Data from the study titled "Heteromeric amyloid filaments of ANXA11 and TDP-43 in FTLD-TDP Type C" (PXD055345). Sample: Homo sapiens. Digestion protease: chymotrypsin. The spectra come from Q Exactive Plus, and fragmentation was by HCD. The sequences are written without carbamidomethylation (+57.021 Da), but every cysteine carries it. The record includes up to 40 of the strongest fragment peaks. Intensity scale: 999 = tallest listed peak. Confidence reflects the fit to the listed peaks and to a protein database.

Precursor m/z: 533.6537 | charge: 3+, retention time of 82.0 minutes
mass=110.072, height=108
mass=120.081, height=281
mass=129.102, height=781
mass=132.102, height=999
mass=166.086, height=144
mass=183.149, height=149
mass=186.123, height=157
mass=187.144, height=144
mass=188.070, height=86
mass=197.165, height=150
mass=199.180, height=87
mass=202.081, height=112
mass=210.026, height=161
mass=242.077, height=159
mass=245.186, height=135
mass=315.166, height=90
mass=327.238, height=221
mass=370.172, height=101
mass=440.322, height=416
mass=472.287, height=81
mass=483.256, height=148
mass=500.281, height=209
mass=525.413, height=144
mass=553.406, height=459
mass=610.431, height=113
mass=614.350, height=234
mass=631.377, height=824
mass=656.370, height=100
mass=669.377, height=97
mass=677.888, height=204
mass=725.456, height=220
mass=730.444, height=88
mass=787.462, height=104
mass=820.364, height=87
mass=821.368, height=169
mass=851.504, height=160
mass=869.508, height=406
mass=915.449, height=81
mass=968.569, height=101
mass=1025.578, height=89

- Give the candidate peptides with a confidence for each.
  1. KVVLIGDSGVGKSNLL [very strong, 99%]

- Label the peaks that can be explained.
  132.102 → y1
245.186 → y2
631.377 → y6
730.444 → y7
787.462 → y8
327.238 → b3
440.322 → b4
553.406 → b5
610.431 → b6
725.456 → b7
869.508 → b9
968.569 → b10
677.888 → b14^2
614.350 → y6-NH3
851.504 → b9-H2O
669.377 → b14-NH3^2
525.413 → a5
186.123 → GK internal
202.081 → SN internal
315.166 → SNL internal